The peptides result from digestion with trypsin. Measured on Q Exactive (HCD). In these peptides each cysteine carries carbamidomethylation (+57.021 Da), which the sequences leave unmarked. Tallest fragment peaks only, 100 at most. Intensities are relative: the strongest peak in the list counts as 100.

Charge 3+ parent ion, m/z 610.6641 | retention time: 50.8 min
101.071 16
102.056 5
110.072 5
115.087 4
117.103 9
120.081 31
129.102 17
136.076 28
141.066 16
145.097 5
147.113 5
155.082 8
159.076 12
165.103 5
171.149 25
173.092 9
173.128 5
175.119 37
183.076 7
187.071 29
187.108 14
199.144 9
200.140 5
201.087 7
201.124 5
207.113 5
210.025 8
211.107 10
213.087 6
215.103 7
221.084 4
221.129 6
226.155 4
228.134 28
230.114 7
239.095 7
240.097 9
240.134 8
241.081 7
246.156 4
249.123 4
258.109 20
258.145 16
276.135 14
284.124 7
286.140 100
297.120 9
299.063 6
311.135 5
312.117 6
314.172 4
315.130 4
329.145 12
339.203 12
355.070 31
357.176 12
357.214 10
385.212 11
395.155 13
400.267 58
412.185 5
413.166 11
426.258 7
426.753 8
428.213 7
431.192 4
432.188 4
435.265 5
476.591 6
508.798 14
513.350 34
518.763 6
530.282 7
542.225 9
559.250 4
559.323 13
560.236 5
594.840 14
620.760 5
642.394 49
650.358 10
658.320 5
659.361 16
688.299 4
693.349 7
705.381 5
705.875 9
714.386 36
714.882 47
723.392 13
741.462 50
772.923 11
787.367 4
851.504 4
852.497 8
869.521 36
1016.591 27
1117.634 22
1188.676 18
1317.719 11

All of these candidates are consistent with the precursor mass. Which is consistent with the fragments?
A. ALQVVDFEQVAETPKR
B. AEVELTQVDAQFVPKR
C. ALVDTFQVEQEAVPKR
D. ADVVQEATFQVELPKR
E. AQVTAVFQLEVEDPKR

D, namely ADVVQEATFQVELPKR. Matched b and y ions by option: 2 for A, 3 for B, 2 for C, 20 for D and 2 for E.

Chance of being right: 99%
Fragment matches:
101.071  Q immonium
102.056  E immonium
120.081  F immonium
145.097  int AT-CO
155.082  int AT-H2O
159.076  a2
171.149  int VV-CO
173.092  int AT
175.119  y1
183.076  int EA-H2O
187.071  b2
187.108  int DV-CO
199.144  int VV
200.140  int VQ-CO
201.087  int EA
215.103  int DV
221.129  int TF-CO
226.155  int PK
228.134  int VQ
230.114  int QE-CO
240.097  int QE-H2O
249.123  int TF
258.109  int QE
258.145  a3
276.135  int FQ
286.140  b3
311.135  int QEA-H2O
314.172  int DVV
329.145  int QEA
357.176  int VQE
357.214  a4
385.212  b4
400.267  y3
426.258  y7-H2O²⁺
426.753  y7-NH3²⁺
428.213  int VQEA
435.265  y7²⁺
508.798  y8²⁺
513.350  y4
559.323  y9²⁺
594.840  y10²⁺
642.394  y5
650.358  y11-H2O²⁺
659.361  y11²⁺
714.386  y12-H2O²⁺
714.882  y12-NH3²⁺
723.392  y12²⁺
741.462  y6
772.923  y13²⁺
851.504  y7-H2O
852.497  y7-NH3
869.521  y7
1016.591  y8
1117.634  y9
1188.676  y10
1317.719  y11